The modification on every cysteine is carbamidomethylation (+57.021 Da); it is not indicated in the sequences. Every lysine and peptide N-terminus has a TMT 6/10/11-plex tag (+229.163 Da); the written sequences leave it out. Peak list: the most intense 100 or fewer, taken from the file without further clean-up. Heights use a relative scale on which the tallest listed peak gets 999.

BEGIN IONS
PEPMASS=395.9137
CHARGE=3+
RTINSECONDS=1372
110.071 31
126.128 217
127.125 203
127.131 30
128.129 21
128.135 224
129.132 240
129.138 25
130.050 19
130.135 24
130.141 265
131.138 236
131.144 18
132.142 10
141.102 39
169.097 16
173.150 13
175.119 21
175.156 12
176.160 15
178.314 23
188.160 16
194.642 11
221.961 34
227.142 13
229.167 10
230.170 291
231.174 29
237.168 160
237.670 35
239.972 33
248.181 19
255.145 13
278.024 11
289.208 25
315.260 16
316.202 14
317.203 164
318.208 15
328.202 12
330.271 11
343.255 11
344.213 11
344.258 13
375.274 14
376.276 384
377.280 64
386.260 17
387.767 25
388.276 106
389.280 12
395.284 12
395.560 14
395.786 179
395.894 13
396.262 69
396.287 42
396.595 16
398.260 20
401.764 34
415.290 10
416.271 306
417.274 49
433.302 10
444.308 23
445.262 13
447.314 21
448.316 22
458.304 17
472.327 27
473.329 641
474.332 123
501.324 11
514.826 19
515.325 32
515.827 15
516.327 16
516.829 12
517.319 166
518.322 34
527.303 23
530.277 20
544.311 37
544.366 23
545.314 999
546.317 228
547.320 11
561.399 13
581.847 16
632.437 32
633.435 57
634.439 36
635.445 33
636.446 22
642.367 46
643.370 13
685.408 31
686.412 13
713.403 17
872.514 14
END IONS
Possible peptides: {"SVEPAPK": 0.99}
Modifications: only the fixed ones | Elemental formula: C48[13C]8H94N10[15N]2O15 | Theoretical neutral mass: 1184.7171 Da | Error: +1.9 ppm | Share of listed intensity explained: 81% | Backbone bonds with an ion: 6 of 6 | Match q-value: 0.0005
Matched peaks:
| m/z | ion |
|---|---|
| 126.128 | reporter ion |
| 127.125 | reporter ion |
| 127.131 | reporter ion |
| 128.129 | reporter ion |
| 128.135 | reporter ion |
| 129.132 | reporter ion |
| 129.138 | reporter ion |
| 130.135 | reporter ion |
| 130.141 | reporter ion |
| 131.138 | reporter ion |
| 131.144 | reporter ion |
| 132.142 | reporter ion M+1 |
| 141.102 | int. PA-CO |
| 169.097 | int. PA |
| 230.170 | intact tag |
| 231.174 | intact tag M+1 |
| 237.168 | y2^2 |
| 237.670 | y2^2 M+1 |
| 289.208 | a1 |
| 317.203 | b1 |
| 318.208 | b1 M+1 |
| 376.276 | y1 |
| 377.280 | y1 M+1 |
| 388.276 | a2 |
| 389.280 | a2 M+1 |
| 398.260 | b2-H2O |
| 416.271 | b2 |
| 417.274 | b2 M+1 |
| 473.329 | y2 |
| 474.332 | y2 M+1 |
| 517.319 | a3 |
| 518.322 | a3 M+1 |
| 527.303 | b3-H2O |
| 544.366 | y3 |
| 545.314 | b3 |
| 546.317 | b3 M+1 |
| 547.320 | b3 M+2 |
| 642.367 | b4 |
| 643.370 | b4 M+1 |
| 685.408 | a5 |
| 686.412 | a5 M+1 |
| 713.403 | b5 |

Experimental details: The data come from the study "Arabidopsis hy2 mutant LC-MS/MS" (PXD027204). The sample analysed here came from Arabidopsis thaliana. Recorded for this sample: strain: Col-4; material: seedlings; genotype: wild type; medium: half-strength Murashige and Skoog, 1% sucrose, agar; fraction: 5. Cleavage enzyme: trypsin. Peptides were fragmented with HCD and the spectra were recorded on Orbitrap Fusion Lumos.